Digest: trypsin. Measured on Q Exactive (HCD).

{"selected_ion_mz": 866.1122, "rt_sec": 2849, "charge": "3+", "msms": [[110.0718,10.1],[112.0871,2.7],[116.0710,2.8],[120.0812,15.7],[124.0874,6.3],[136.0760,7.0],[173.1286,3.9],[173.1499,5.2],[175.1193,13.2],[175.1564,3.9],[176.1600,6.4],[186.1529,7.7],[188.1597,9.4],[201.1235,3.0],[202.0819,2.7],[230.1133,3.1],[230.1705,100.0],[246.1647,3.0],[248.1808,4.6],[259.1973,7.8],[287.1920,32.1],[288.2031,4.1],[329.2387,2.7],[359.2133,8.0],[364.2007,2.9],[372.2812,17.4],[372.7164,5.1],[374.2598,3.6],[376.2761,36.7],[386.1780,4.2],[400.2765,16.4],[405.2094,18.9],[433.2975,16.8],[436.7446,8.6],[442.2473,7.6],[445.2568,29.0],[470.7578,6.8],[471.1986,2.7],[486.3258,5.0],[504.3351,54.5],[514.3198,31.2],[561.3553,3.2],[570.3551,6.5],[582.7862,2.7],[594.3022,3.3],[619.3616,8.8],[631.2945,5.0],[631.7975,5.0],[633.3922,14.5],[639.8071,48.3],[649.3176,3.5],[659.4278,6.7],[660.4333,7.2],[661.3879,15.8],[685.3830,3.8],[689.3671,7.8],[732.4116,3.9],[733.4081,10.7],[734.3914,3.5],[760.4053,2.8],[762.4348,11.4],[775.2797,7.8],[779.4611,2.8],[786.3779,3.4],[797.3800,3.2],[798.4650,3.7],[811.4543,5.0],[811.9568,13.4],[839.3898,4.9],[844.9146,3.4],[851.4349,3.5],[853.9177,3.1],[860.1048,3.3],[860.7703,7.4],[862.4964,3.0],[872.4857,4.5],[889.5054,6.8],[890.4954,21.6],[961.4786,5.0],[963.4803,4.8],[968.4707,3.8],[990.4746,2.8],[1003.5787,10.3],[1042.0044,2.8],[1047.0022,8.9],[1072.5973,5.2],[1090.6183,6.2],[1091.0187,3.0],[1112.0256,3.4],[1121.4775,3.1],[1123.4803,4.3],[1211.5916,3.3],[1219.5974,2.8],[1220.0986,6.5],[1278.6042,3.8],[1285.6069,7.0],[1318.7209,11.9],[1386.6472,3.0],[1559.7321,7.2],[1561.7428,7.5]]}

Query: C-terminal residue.
Lysine, symbol K.

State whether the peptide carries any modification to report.
Modified: yes (a TMT 6/10/11-plex tag on the N-terminus, carbamidomethylation on C12 and a TMT 6/10/11-plex tag on K19).

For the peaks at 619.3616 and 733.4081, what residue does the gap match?
The distance between the peaks is 114.0465, which fits the residue mass of asparagine (N), 114.0429.

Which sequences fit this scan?
[+229.1629]-GINFTQLSIDNC[+57.0215]DRNDAGK[+229.1629]
Match confidence: 0.99

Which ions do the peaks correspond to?
- R-NH3 immonium, 112.0871
- F immonium, 120.0812
- int(LS-CO), 173.1286
- int(LS), 201.1235
- int(TQ), 230.1133
- cleaved tag, 230.1705
- a(1), 259.1973
- b(1), 287.1920
- a(2), 372.2812
- y(1), 376.2761
- int(DRN), 386.1780
- b(2), 400.2765
- y(2), 433.2975
- y(6)-NH3++, 436.7446
- y(6)++, 445.2568
- a(3), 486.3258
- y(3), 504.3351
- b(3), 514.3198
- y(8)++, 582.7862
- y(4), 619.3616
- y(9)-NH3++, 631.2945
- y(9)-NH3++ isotope, 631.7975
- a(4), 633.3922
- y(9)++, 639.8071
- b(4), 661.3879
- y(5), 733.4081
- b(5), 762.4348
- y(12)++, 797.3800
- y(13)-H2O++, 844.9146
- y(13)++, 853.9177
- parent-H2O+++, 860.1048
- a(6), 862.4964
- b(6)-H2O, 872.4857
- y(6), 889.5054
- b(6), 890.4954
- y(15)++, 968.4707
- b(7), 1003.5787
- y(16)++, 1042.0044
- b(16)++, 1047.0022
- b(8)-H2O, 1072.5973
- b(8), 1090.6183
- y(9), 1278.6042
- b(10), 1318.7209